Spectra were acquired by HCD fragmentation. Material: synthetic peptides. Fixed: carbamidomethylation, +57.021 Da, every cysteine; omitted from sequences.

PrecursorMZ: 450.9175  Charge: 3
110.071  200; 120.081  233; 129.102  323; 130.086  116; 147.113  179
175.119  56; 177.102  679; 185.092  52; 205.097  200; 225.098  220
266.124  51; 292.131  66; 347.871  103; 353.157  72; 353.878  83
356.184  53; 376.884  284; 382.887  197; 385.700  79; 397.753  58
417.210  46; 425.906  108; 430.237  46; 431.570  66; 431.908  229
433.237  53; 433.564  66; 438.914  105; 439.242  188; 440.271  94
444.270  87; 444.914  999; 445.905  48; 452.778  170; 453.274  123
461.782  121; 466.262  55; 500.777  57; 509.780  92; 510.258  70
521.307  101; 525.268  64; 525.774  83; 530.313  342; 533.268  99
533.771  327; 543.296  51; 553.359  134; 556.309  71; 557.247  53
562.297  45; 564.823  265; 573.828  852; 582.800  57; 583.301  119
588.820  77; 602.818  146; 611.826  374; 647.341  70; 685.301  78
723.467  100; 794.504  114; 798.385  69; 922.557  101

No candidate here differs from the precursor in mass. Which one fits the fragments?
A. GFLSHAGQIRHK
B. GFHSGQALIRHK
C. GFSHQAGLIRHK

C
Matched fragment ions of the b and y series: 7 for A, 10 for B and 16 for C.

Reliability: high
Ions assigned: y1 at 147.113 | y3 at 440.271 | y4 at 553.359 | y6 at 723.467 | y7 at 794.504 | y7²⁺ at 397.753 | y8 at 922.557 | y8²⁺ at 461.782 | y9²⁺ at 530.313 | y9³⁺ at 353.878 | y10²⁺ at 573.828 | y10³⁺ at 382.887 | y11³⁺ at 431.908 | b2 at 205.097 | b3 at 292.131 | b5 at 557.247 | b7 at 685.301 | b8 at 798.385 | b11²⁺ at 602.818 | y1-H2O at 129.102 | y1-NH3 at 130.086 | y8-NH3²⁺ at 453.274 | y10-H2O²⁺ at 564.823 | b10-NH3²⁺ at 525.774 | a2 at 177.102 | precursor-H2O³⁺ at 444.914 | internal SH at 225.098 | internal HQ at 266.124 | internal SHQ at 353.157 | H immonium at 110.071 | F immonium at 120.081